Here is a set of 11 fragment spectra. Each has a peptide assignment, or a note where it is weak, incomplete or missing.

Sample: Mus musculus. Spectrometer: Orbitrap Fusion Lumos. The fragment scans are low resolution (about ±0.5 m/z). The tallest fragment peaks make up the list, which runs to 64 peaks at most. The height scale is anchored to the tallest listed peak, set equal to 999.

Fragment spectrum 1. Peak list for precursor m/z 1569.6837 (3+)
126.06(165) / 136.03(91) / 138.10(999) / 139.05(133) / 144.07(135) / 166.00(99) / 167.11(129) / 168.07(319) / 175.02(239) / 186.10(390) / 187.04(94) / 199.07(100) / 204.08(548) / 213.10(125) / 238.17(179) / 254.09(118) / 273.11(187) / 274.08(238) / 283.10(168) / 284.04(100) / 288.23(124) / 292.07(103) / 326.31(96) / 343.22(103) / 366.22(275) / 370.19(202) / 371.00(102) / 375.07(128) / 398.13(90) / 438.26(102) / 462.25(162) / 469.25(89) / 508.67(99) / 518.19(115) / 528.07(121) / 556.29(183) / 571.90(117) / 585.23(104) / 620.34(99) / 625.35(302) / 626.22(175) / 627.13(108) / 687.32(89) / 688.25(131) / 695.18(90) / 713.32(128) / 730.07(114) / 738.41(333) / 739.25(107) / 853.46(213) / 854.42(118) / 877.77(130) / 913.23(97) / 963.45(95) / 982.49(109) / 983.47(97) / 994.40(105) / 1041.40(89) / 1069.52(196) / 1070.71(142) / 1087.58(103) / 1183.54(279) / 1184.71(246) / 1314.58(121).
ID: not identified

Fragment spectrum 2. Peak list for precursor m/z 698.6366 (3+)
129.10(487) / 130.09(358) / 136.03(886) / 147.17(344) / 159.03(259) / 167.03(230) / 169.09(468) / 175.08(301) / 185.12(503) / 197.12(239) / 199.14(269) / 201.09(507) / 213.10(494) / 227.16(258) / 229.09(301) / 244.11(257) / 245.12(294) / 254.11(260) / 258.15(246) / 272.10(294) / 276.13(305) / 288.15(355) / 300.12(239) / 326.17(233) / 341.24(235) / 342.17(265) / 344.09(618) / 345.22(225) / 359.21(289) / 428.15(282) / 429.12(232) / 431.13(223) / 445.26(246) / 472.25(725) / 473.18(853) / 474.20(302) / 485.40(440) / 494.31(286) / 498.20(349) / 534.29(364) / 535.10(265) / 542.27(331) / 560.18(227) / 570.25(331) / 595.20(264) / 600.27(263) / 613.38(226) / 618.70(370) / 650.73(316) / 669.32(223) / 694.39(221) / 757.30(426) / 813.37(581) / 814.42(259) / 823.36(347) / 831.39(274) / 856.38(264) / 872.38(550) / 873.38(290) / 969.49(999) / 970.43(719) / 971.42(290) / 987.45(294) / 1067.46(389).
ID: ASLSPMDEPVPDSES(ph)PVEK [0.90] / ASLSPMDEPVPDS(ph)ESPVEK [0.05]
Modified residues: phosphorylation on S15
Annotated peaks (top candidate): 147.17 -> y1; 276.13 -> y2; 472.25 -> y4; 1067.46 -> y9; 534.29 -> y9^2; 159.03 -> b2; 272.10 -> b3; 359.21 -> b4; 831.39 -> b8; 129.10 -> y1-18; 258.15 -> y2-18; 872.38 -> y8-98; 254.11 -> b3-18; 341.24 -> b4-18; 244.11 -> a3; 428.15 -> y7^2 or a5; 873.38 -> y8-98 M+1

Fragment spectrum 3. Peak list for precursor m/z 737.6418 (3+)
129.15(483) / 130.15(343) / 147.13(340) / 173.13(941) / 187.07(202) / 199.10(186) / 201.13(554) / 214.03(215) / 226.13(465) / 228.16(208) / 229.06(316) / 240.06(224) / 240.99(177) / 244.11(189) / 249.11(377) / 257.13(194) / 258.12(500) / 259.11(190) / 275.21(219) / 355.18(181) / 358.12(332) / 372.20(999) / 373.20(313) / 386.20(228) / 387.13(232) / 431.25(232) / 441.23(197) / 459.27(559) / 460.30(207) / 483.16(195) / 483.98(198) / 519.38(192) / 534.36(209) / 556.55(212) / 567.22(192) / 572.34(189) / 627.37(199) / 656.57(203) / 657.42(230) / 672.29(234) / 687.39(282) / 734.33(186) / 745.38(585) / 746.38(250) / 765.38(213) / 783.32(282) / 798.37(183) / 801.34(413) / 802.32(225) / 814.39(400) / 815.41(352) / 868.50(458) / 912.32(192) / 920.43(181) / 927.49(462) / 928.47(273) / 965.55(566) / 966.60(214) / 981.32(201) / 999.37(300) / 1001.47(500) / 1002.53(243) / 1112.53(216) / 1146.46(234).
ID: SESHGESSS(ph)ELGEQDLSPQK [0.65] / SESHGES(ph)SSELGEQDLSPQK [0.15] / SESHGESS(ph)SELGEQDLSPQK [0.10]
Annotated peaks (top candidate): 147.13 -> y1; 275.21 -> y2; 372.20 -> y3; 459.27 -> y4; 572.34 -> y5; 687.39 -> y6; 815.41 -> y7; 1001.47 -> y9; 627.37 -> b6; 358.12 -> b7^2; 801.34 -> b8; 129.15 -> y1-18; 257.13 -> y2-18; 258.12 -> y2-17; 355.18 -> y3-17; 798.37 -> y7-17; 927.49 -> y8-17; 199.10 -> b2-18; 783.32 -> b8-18; 999.37 -> b10-98; 1112.53 -> b11-98; 441.23 -> b4 or y4-18; 373.20 -> y3 M+1; 460.30 -> y4 M+1; 802.32 -> b8 M+1; 928.47 -> y8-17 M+1; 1002.53 -> y9 M+1

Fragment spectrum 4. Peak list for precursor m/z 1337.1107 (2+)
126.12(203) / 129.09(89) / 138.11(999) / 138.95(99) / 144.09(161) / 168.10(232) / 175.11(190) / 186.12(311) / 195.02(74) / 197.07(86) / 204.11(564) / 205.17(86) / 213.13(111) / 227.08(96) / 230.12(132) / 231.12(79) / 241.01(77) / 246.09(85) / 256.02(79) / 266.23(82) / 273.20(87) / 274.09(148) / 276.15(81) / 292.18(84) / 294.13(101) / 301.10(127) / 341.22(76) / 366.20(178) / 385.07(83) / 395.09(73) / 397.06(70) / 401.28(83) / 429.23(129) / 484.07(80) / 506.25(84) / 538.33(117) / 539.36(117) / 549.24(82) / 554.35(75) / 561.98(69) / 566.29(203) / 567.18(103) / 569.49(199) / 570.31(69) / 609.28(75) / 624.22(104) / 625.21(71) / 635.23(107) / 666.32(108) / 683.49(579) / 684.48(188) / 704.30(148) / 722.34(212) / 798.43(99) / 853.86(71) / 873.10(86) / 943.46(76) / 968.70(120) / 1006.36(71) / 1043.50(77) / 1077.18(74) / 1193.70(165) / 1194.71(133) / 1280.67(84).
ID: no peptide assigned

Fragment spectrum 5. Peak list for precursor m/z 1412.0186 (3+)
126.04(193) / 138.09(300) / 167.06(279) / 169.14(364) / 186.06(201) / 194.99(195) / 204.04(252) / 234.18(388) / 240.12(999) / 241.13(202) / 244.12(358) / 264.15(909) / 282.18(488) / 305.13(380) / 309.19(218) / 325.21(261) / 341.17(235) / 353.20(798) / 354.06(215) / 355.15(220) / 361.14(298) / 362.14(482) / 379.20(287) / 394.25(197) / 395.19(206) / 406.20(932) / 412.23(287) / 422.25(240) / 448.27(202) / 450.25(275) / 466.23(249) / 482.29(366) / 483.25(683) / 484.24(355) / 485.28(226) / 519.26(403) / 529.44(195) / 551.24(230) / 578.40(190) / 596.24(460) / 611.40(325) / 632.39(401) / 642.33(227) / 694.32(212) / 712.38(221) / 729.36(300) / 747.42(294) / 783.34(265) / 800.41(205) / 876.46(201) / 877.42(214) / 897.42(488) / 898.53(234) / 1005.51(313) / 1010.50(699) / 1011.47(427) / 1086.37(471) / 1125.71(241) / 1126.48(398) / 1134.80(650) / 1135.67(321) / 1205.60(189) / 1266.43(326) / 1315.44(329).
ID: no confident match

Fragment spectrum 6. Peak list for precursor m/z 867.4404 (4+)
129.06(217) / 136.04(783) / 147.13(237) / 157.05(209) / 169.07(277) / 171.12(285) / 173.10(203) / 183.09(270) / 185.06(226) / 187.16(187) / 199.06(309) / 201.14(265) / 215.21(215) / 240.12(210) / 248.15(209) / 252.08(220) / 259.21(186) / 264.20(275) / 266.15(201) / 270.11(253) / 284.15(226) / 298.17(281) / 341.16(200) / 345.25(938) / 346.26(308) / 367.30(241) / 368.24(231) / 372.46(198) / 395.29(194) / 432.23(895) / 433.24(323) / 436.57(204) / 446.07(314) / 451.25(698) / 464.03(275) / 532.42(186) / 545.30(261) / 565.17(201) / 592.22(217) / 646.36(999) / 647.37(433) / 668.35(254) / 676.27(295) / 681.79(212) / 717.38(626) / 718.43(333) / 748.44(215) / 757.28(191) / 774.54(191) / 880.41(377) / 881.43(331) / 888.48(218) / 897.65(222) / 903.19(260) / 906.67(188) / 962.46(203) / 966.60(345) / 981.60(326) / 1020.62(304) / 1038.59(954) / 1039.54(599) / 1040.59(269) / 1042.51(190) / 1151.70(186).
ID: VTSPPTVQSTISSS(ph)PIHQLSSTIGTYATLSPTK [0.35] / VTS(ph)PPTVQSTISSSPIHQLSSTIGTYATLSPTK [0.20] / VTSPPTVQSTISSSPIHQLS(ph)STIGTYATLSPTK [0.10] / VTSPPTVQSTISSSPIHQLSS(ph)TIGTYATLSPTK [0.10]
Annotated peaks (top candidate): 147.13 -> y1; 248.15 -> y2; 345.25 -> y3; 432.23 -> y4; 545.30 -> y5; 646.36 -> y6; 717.38 -> y7; 880.41 -> y8; 981.60 -> y9; 1038.59 -> y10; 1151.70 -> y11; 903.19 -> y17^2; 757.28 -> y21^3; 962.46 -> y27^3; 201.14 -> b2; 129.06 -> y1-18; 1042.51 -> y20-98^2; 183.09 -> b2-18; 270.11 -> b3-18; 173.10 -> a2 or y3^2; 136.04 -> imm Y; 433.24 -> y4 M+1; 647.37 -> y6 M+1; 718.43 -> y7 M+1; 1039.54 -> y10 M+1

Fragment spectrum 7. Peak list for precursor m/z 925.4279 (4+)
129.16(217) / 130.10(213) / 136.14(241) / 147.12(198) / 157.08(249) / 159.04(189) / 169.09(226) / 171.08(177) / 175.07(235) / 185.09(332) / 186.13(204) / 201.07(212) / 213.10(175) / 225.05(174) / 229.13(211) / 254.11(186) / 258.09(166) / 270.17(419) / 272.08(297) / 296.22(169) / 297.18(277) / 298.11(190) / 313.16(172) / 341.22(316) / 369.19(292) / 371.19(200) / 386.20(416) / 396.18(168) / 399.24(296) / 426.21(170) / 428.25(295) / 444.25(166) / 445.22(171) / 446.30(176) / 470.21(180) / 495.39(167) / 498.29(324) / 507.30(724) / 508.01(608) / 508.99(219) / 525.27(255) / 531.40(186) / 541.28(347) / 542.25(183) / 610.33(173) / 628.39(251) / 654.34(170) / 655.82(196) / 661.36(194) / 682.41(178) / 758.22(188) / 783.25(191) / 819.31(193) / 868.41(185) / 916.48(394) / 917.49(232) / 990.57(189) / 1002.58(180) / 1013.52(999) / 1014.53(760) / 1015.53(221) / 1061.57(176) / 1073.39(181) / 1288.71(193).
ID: no reliable match

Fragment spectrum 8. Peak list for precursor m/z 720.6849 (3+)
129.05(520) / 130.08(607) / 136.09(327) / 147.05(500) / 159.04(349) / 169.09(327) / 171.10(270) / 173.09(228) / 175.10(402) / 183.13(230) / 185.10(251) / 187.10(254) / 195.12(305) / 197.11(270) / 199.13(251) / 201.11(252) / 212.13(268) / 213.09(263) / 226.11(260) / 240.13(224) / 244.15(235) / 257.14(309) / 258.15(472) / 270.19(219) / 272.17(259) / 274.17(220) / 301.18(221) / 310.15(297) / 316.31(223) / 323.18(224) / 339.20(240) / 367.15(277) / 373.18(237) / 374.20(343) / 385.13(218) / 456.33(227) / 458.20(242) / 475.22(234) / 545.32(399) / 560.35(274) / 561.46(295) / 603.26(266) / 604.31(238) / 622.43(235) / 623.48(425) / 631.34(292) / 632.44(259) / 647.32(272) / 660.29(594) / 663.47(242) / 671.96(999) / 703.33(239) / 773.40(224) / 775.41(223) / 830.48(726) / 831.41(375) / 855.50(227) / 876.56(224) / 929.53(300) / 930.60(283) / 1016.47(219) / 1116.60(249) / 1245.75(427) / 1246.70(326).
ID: KPTEFIGGVSS(ph)TTQSWVQK [0.40] / KPTEFIGGVSST(ph)TQSWVQK [0.35] / KPTEFIGGVS(ph)STTQSWVQK [0.15] / KPTEFIGGVSSTT(ph)QSWVQK [0.10]
Annotated peaks (top candidate): 147.05 -> y1; 374.20 -> y3; 560.35 -> y4; 647.32 -> y5; 775.41 -> y6; 876.56 -> y7; 226.11 -> b2; 456.33 -> b4; 603.26 -> b5; 773.40 -> b7; 830.48 -> b8; 929.53 -> b9; 129.05 -> y1-18; 257.14 -> y2-18; 310.15 -> b3-17; 1016.47 -> b10 or y18^2; 159.04 -> imm W; 831.41 -> b8 M+1

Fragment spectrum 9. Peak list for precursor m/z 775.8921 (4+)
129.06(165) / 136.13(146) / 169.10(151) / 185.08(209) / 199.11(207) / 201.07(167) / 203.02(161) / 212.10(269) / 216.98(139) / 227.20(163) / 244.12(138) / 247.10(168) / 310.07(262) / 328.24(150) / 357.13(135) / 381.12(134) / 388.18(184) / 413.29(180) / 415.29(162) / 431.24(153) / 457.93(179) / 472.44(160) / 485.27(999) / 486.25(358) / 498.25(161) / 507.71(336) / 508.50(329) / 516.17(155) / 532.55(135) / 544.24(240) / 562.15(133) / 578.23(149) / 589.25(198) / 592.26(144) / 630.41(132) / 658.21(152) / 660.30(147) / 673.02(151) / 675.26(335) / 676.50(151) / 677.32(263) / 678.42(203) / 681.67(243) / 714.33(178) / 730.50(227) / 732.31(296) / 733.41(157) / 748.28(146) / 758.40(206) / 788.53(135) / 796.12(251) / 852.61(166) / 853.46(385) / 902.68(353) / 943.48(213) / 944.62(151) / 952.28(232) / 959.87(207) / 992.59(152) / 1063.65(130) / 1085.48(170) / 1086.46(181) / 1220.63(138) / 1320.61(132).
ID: no peptide assigned

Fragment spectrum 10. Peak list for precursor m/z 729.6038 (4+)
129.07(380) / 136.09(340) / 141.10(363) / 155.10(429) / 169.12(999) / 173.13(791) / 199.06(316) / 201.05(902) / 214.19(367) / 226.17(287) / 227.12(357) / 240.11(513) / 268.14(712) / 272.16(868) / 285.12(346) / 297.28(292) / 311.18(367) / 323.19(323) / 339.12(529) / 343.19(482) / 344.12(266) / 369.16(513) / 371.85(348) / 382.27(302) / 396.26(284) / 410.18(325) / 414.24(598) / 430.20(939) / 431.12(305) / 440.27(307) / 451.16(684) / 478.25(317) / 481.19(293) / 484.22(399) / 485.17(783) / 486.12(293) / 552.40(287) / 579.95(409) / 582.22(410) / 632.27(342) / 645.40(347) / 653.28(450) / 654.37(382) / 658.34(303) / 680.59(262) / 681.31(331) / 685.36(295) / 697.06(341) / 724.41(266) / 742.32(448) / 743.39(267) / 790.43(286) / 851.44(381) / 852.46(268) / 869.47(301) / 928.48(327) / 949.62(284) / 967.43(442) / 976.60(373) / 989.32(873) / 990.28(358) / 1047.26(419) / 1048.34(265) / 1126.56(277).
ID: no confident match

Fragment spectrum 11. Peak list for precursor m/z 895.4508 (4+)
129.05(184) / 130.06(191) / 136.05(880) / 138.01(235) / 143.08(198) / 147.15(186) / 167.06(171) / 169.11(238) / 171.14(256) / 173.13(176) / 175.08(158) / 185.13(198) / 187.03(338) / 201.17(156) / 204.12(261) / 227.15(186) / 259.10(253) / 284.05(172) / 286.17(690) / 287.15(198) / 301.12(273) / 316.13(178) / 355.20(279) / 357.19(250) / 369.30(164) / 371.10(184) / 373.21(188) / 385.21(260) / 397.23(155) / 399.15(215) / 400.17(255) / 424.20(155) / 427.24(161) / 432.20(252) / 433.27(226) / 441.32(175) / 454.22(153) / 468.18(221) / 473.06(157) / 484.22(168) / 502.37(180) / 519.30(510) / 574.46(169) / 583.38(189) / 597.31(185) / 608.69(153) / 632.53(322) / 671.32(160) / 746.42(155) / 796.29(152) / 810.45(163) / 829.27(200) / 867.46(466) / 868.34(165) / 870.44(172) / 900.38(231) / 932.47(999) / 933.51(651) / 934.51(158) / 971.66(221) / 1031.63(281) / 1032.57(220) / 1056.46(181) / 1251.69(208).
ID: unidentified